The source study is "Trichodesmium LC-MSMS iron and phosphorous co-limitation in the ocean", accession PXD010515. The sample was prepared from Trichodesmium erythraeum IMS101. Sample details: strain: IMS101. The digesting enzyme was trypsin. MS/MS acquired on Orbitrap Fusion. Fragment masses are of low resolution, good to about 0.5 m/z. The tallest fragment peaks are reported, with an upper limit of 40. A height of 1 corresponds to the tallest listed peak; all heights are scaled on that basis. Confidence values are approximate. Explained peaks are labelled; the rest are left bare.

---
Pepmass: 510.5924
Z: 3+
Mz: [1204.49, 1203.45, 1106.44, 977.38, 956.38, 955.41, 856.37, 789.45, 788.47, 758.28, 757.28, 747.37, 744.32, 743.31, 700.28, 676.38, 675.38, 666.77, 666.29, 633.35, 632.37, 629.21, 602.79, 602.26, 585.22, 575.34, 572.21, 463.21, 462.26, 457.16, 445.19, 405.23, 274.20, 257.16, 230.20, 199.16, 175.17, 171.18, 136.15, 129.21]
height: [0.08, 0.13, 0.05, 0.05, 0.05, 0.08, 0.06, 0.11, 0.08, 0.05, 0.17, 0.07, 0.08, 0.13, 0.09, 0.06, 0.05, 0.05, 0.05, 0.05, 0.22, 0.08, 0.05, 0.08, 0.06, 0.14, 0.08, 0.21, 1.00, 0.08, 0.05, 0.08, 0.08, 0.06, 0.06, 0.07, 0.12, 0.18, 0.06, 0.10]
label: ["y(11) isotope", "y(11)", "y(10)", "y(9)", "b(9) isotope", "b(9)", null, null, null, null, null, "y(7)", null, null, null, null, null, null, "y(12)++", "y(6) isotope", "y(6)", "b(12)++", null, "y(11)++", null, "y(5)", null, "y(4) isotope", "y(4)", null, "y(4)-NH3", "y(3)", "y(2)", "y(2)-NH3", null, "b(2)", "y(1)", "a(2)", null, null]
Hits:
1. VVKPEDDDGLGMVR | 0.99
Elemental formula: C64H108N18O23S | Theoretical neutral mass: 1528.7555 Da | Share of listed intensity explained: 68% | Backbone bonds with an ion: 11 of 13 | Organism: Trichodesmium erythraeum | Stretches of unproven order: none